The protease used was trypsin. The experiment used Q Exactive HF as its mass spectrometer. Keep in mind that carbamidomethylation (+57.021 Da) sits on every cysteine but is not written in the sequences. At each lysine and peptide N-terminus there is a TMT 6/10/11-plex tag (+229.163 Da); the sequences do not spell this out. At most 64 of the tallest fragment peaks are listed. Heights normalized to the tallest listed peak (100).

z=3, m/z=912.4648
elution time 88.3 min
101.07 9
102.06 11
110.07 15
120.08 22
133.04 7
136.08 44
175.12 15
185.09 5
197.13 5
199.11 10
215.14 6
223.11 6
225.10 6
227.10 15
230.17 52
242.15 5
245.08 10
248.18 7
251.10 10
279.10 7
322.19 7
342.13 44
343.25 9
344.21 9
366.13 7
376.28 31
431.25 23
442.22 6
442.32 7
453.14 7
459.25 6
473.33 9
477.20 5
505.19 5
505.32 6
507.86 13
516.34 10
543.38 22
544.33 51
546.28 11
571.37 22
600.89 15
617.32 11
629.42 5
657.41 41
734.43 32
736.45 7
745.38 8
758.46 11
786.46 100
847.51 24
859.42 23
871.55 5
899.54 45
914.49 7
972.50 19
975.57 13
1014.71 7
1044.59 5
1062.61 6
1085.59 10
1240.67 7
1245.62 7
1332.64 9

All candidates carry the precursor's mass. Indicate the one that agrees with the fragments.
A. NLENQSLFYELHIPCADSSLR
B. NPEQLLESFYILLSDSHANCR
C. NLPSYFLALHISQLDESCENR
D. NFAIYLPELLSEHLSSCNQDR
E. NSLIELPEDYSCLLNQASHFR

(E)

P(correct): 99%
Fragment ions: {"786.46": "b(5)", "230.17": "cleaved tag", "544.33": "b(3)", "899.54": "b(6)", "342.13": "PED internal", "136.08": "immonium Y", "657.41": "b(4)", "859.42": "y(7)", "431.25": "b(2)", "120.08": "immonium F", "972.50": "y(8)", "110.07": "immonium H", "227.10": "PE internal", "175.12": "y(1)", "758.46": "a(5)", "617.32": "y(5)", "102.06": "immonium E", "546.28": "y(4)", "516.34": "a(3)", "251.10": "YS internal", "245.08": "ED internal", "199.11": "PE-CO internal", "1085.59": "y(9)", "101.07": "immonium Q", "344.21": "b(1)", "1332.64": "y(11)", "745.38": "y(6)", "322.19": "y(2)", "133.04": "immonium C(cam)", "1245.62": "y(10)", "366.13": "DYS internal", "279.10": "DY internal", "1240.67": "b(9)", "459.25": "y(3)", "442.22": "y(3)-NH3", "225.10": "SH internal", "223.11": "YS-CO internal", "629.42": "a(4)", "871.55": "a(6)", "505.19": "PEDY internal"}